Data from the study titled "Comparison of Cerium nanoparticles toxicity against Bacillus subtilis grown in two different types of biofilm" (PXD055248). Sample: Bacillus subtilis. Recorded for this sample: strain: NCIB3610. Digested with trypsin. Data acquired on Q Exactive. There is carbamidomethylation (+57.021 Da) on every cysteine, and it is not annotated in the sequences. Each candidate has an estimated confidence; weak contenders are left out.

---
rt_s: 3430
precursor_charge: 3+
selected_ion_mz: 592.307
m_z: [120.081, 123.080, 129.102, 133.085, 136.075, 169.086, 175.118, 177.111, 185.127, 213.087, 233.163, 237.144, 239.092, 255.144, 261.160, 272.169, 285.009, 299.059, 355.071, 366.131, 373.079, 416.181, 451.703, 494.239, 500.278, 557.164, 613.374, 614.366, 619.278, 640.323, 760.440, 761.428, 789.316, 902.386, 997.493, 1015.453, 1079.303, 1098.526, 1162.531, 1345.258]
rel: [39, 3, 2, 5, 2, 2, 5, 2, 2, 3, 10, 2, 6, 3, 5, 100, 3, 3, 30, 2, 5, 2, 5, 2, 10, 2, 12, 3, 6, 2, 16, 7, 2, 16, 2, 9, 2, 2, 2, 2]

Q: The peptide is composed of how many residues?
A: 15 residues in total.

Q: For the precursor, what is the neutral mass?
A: First m/z − 1.00728, then × 3: 1773.899 Da.

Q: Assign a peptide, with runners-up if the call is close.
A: DM[Oxidation]KDLPDALFIIDPR
How sure: 99%

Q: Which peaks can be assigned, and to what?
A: Imm-F = 120.081 | y1 = 175.118 | internal AL = 185.127 | internal PD = 213.087 | internal LF-CO = 233.163 | y2-NH3 = 255.144 | internal LF = 261.160 | y2 = 272.169 | b7^2 = 416.181 | b8^2 = 451.703 | y4 = 500.278 | y5 = 613.374 | b5 = 619.278 | y6 = 760.440 | b8 = 902.386 | b10 = 1162.531